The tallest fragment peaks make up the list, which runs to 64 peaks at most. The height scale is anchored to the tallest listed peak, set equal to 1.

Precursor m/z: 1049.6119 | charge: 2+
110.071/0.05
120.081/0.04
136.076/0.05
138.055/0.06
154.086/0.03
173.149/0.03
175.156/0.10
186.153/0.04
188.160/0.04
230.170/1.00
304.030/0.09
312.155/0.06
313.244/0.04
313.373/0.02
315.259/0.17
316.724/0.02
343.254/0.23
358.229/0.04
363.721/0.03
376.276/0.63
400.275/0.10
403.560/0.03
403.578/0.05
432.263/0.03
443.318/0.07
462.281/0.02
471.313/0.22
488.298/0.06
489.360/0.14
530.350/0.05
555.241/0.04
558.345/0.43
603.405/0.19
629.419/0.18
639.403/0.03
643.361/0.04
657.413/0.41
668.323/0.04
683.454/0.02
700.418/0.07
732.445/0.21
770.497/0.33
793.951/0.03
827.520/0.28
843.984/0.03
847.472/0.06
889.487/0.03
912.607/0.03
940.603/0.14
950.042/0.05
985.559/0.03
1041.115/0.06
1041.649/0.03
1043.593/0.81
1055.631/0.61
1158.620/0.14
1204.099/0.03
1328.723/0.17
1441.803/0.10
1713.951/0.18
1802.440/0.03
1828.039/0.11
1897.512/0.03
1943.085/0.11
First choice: [+229.1629]-LGASVIGIDPVDENIK[+229.1629] (prob. 0.99)
Monoisotopic mass: 2097.2087 Da | Precursor error: +0.3 ppm | Explained intensity: 80% | Backbone bonds with an ion: 14 of 15 | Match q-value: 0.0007 | Source protein: Ubiquinone biosynthesis O-methyltransferase, mitochondrial (COQ3, Q9NZJ6) | Protein's organism: Homo sapiens | Observed mass: 2097.209 Da | Order taken from the database: P10-V11
Interpreted peaks: 230.170 -> intact tag, 312.155 -> int. DPV, 315.259 -> a1, 343.254 -> b1, 376.276 -> y1, 400.275 -> b2, 443.318 -> a3, 471.313 -> b3, 489.360 -> y2, 530.350 -> a4, 555.241 -> int. PVDEN, 558.345 -> b4, 603.405 -> y3, 629.419 -> a5, 639.403 -> b5-H2O, 657.413 -> b5, 668.323 -> int. PVDENI, 732.445 -> y4, 770.497 -> b6, 827.520 -> b7, 847.472 -> y5, 912.607 -> a8, 940.603 -> b8, 1043.593 -> y7, 1055.631 -> b9, 1158.620 -> y8, 1328.723 -> y10, 1441.803 -> y11

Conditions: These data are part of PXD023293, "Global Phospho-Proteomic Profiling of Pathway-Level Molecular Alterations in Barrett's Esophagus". Source species: Homo sapiens. Conditions of this sample: material: esophageal biopsy; multiplexed: Barrett's esophagus, paired adjacent normal and non-Barrett's control biopsies. Enzymatic digestion was performed using trypsin. MS/MS acquired on Q Exactive HF-X. The peak lists were processed by MaxQuant, which moves fragments of known charge to their 1+ m/z.